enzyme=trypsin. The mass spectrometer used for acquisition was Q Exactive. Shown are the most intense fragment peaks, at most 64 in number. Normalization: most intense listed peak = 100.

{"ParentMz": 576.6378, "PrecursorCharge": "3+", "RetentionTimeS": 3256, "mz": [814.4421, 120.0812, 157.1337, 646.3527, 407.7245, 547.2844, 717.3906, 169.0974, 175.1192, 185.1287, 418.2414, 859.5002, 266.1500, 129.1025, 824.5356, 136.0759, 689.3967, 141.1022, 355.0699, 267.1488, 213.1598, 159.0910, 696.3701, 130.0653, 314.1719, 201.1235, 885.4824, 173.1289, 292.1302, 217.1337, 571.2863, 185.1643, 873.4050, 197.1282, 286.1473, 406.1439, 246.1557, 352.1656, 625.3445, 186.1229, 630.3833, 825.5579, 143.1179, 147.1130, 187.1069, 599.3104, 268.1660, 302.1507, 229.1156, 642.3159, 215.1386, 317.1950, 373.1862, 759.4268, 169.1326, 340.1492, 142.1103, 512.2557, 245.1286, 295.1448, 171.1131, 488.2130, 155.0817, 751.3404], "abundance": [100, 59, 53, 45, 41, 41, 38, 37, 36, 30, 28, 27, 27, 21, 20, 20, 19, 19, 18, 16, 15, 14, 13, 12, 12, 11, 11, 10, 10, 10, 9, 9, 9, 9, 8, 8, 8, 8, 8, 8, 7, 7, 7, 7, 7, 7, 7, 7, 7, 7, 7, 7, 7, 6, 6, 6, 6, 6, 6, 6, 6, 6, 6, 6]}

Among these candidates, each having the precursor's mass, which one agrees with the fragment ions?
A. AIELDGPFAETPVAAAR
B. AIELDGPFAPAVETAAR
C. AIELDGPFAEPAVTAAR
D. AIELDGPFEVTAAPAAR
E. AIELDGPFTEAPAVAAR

The peptide is AIELDGPFAPAVETAAR (B). b and y ions matched: 10 for A, 13 for B, 11 for C, 8 for D and 8 for E.

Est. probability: 0.99
Identified fragments:
ion	m/z
y8+	814.4421
imm. F	120.0812
a2+	157.1337
y6+	646.3527
y8++	407.7245
y5+	547.2844
y7+	717.3906
AP internal	169.0974
y1+	175.1192
b2+	185.1287
y4+	418.2414
AP-CO internal	141.1022
b3+	314.1719
y9+	885.4824
PF-CO internal	217.1337
y2+	246.1557
AV-CO internal	143.1179
b6+	599.3104
PAV internal	268.1660
GPF internal	302.1507
y3+	317.1950
GPFA internal	373.1862
PF internal	245.1286
AV internal	171.1131
GP internal	155.0817